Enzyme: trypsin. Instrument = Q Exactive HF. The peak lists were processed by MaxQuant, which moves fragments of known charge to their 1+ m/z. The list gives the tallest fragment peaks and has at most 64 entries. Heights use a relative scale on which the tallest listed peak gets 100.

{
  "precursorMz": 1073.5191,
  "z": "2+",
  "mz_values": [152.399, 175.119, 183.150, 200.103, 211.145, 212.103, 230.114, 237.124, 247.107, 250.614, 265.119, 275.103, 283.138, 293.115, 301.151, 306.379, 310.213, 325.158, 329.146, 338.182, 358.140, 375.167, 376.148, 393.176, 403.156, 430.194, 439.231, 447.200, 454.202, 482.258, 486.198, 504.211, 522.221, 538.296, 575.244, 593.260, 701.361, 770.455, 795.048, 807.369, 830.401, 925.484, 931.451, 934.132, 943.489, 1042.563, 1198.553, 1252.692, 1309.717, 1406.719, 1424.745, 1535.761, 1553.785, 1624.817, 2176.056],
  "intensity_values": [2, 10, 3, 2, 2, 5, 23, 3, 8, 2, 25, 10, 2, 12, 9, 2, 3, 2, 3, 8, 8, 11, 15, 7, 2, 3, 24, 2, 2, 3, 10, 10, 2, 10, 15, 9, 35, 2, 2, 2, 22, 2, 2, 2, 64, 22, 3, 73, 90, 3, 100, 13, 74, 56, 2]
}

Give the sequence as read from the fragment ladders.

Precursor neutral mass is 2145.024 Da (m/z 1073.5191, charge state 2+).

y fragments, read from the C-terminus, starting with one water and one proton (19.018):
y1 175.119: +156.101 = R
y2 338.182: +163.063 = Y
y3 439.231: +101.049 = T
y4 538.296: +99.065 = V
y5 701.361: +163.065 = Y
y6 830.401: +129.040 = E
y7 943.489: +113.088 = L/I
y8 1042.563: +99.074 = V
y10 1252.692: +210.129 = a gap (could be L/I + P, in either order)
y11 1309.717: +57.025 = G
y12 1424.745: +115.028 = maybe D
y13 1553.785: +129.040 = E
y14 1624.817: +71.032 = A
From the end of the y ladder to the whole peptide (MH+): 521.21 = a stretch that the mass alone does not identify

Series: b; read from: N-terminus; start: a proton (1.007):
b2 293.115: +292.108 = a gap (could be E + Y, in either order)
b4 522.221: +229.106 = a gap (could be Q + T, in either order)
b5 593.260: +71.039 = A

These steps get as far as (292.108 Da)(229.106 Da)AE(115.028 Da)G(210.129 Da)VLEYVTYR, leaving the gaps open. Mass does not tell L from I, so L stands for either.

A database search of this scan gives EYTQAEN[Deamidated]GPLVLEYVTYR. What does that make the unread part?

EY accounts for the 292.108 gap (calc. 292.106).
TQ accounts for the 229.106 gap (calc. 229.106).
N[Deamidated] accounts for the 115.028 gap (calc. 115.027).
PL accounts for the 210.129 gap (calc. 210.137).
The whole peptide comes to 2145.027 Da, against 2145.024 measured.

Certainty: 99%
Peaks accounted for:
175.12 → y1
338.18 → y2
439.23 → y3
538.30 → y4
701.36 → y5
830.40 → y6
943.49 → y7
1042.56 → y8
1252.69 → y10
1309.72 → y11
1424.75 → y12
1553.79 → y13
1624.82 → y14
293.12 → b2
522.22 → b4
593.26 → b5
925.48 → y7-H2O
1406.72 → y12-H2O
1535.76 → y13-H2O
275.10 → b2-H2O
376.15 → b3-H2O
504.21 → b4-H2O
575.24 → b5-H2O
265.12 → a2
183.15 → internal PL-CO
200.10 → internal QA
211.15 → internal PL
212.10 → internal TQ-H2O
230.11 → internal TQ
283.14 → internal TQA-H2O
301.15 → internal TQA
310.21 → internal PLV
329.15 → internal QAE
375.17 → internal YTQ-H2O
393.18 → internal YTQ
430.19 → internal TQAE